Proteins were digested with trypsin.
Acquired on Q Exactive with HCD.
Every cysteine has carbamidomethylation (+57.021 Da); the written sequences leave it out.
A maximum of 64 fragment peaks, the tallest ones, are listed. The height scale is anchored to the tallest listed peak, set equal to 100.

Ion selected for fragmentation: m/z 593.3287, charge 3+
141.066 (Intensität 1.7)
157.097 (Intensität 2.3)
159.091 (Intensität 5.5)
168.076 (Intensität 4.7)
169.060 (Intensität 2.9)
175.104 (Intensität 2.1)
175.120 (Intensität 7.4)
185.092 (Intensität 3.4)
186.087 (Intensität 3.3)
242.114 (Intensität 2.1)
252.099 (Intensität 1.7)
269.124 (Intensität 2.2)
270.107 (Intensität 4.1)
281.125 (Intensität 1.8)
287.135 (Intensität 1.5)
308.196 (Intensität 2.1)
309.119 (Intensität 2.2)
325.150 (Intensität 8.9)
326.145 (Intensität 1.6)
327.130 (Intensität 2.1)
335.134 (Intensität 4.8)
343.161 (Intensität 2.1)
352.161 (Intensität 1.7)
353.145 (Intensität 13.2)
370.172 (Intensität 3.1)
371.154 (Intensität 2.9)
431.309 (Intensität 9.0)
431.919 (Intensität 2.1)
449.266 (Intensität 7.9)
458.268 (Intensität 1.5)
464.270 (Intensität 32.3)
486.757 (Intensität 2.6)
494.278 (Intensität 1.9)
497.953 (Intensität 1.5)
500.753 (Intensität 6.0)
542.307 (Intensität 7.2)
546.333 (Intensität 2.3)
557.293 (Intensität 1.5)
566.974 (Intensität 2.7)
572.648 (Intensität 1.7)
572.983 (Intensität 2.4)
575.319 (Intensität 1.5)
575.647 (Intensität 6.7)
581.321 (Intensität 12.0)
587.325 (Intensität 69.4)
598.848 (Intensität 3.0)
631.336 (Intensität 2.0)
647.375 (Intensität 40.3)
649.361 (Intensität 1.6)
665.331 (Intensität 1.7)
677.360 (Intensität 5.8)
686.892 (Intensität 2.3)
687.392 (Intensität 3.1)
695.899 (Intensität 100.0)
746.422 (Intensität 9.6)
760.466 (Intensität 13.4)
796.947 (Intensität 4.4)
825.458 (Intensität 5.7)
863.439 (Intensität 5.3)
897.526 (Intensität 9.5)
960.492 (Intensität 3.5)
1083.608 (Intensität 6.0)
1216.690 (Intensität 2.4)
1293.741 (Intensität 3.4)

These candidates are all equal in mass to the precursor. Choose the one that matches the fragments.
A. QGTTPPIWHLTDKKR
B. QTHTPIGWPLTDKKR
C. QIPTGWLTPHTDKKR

QGTTPPIWHLTDKKR, choice A. Matching b and y ions: 17 for A, 6 for B and 5 for C.

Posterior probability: 99%
Fragment annotation:
159.091,immonium W
168.076,b2-H2O+
169.060,b2-NH3+
175.120,y1+
186.087,b2+
269.124,b3-H2O+
270.107,b3-NH3+
287.135,b3+
308.196,int PPI
370.172,b4-H2O+
371.154,b4-NH3+
431.309,y3+
449.266,y7++
494.278,int PPIW
497.953,y12+++
500.753,b9-H2O++
542.307,y8++
546.333,y4+
557.293,b10-H2O++
587.325,precursor-H2O+++
598.848,y9++
631.336,int PPIWH
647.375,y5+
665.331,b12-H2O++
677.360,b7-H2O+
686.892,y11-H2O++
687.392,y11-NH3++
695.899,y11++
746.422,y12++
760.466,y6+
796.947,y13++
825.458,y14++
863.439,b8-H2O+
897.526,y7+
1083.608,y8+
1293.741,y10+